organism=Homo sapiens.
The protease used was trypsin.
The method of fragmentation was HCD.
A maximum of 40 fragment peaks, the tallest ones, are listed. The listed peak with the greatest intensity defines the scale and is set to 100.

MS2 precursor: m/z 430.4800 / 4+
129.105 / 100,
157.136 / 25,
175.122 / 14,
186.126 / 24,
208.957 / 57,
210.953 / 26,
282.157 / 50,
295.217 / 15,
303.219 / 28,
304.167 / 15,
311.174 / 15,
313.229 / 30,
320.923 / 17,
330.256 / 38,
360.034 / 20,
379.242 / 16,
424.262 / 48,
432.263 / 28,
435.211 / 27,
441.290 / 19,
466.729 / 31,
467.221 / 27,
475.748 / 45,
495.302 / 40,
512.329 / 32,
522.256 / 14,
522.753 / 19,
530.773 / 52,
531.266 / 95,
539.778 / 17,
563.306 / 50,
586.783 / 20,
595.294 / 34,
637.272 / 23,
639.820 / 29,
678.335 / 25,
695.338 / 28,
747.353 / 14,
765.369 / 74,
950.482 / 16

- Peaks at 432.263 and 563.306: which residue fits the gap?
  A difference of 131.043 is observed; it matches methionine (M), residue mass 131.040.

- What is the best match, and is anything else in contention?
  KALQAEQGKSDMERK - 99%

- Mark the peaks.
  129.105 -> y1-H2O | 186.126 -> int(GK) | 282.157 -> y4 2+ | 295.217 -> b3-H2O | 303.219 -> y2 | 313.229 -> b3 | 424.262 -> b4-NH3 | 432.263 -> y3 | 441.290 -> b4 | 475.748 -> y8 2+ | 495.302 -> b5-NH3 | 512.329 -> b5 | 530.773 -> y9-H2O 2+ | 531.266 -> y9-NH3 2+ | 539.778 -> y9 2+ | 563.306 -> y4 | 595.294 -> y10-H2O 2+ | 639.820 -> y11 2+ | 678.335 -> y5 | 695.338 -> y12-NH3 2+ | 747.353 -> y6-H2O | 765.369 -> y6 | 950.482 -> y8